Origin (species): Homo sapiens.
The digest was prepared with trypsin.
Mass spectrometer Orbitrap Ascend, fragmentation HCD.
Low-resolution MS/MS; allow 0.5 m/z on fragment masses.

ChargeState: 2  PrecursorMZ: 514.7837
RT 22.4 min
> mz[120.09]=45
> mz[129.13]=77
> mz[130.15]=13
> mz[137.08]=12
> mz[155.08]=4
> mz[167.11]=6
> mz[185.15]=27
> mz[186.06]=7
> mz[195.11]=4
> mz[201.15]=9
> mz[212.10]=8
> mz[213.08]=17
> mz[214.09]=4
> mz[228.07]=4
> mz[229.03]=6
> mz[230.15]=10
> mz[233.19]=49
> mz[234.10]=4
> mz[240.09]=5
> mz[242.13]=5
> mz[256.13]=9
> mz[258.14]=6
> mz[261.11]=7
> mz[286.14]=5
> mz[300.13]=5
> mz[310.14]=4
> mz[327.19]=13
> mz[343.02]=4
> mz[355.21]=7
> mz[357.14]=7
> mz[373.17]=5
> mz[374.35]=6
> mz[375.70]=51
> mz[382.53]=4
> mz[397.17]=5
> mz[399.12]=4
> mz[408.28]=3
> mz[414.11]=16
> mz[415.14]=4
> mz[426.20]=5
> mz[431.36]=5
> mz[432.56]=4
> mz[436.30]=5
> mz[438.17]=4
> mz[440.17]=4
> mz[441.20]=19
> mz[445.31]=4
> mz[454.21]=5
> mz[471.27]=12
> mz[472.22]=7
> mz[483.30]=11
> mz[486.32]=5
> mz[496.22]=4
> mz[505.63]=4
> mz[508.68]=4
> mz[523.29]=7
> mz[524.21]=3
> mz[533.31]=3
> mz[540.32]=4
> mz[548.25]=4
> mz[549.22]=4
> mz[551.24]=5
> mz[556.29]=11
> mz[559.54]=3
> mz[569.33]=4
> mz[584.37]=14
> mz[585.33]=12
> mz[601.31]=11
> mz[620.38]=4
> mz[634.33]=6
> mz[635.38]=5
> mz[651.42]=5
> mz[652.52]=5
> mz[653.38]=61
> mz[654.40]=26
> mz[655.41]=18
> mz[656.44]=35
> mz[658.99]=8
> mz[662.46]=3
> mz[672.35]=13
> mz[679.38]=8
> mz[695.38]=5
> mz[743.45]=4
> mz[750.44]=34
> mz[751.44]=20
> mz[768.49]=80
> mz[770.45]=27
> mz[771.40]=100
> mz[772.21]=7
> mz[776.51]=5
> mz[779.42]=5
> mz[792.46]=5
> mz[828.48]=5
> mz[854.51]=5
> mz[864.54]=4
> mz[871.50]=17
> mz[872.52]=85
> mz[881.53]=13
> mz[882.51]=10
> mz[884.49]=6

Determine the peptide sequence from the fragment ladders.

Precursor m/z 514.7837, charge 2+, neutral mass 1027.553 Da.

y ions read from the C-terminal end; the starting point is water plus a proton (19.018):
y ion 155.08: +136.06 = residues not identified by this step
y ion 256.13: +101.05 = T
y ion 355.21: +99.08 = V
y ion 540.32: +185.11 = a gap that fits A + N, or G + K/Q (order open)
y ion 768.49: +228.17 = a gap that fits D + L/I, or E + V, or M + P, or N + N (order open)
y ion 881.53: +113.04 = L/I
Going from the last y ion to the whole peptide (MH+): 147.03 = F

Combined: FL{228.17}{185.11}VT{136.06}. These steps give only the mass of each gap. Each L may be isoleucine.

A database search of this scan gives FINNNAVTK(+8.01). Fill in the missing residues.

228.17 = NN (calculated 228.086)
185.11 = NA (calculated 185.080)
136.06 = K(+8.01) (calculated 136.109)
Calculated mass 1027.554 Da; observed 1027.553 Da.

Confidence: 99%
Marked peaks:
ion	m/z
y(1)+ +K(+8.01)	155.08
y(2)+ +T	256.13
y(3)+ +V	355.21
y(5)+ +NA	540.32
y(7)+ +NN	768.49
y(8)+ +I	881.53
b(2)+ +FI	261.11
y(1)-H2O+	137.08
y(4)-H2O+	408.28
y(8)-NH3+	864.54
b(3)-H2O+	357.14
b(4)-H2O+	471.27
b(6)-H2O+	656.44
a(2)+	233.19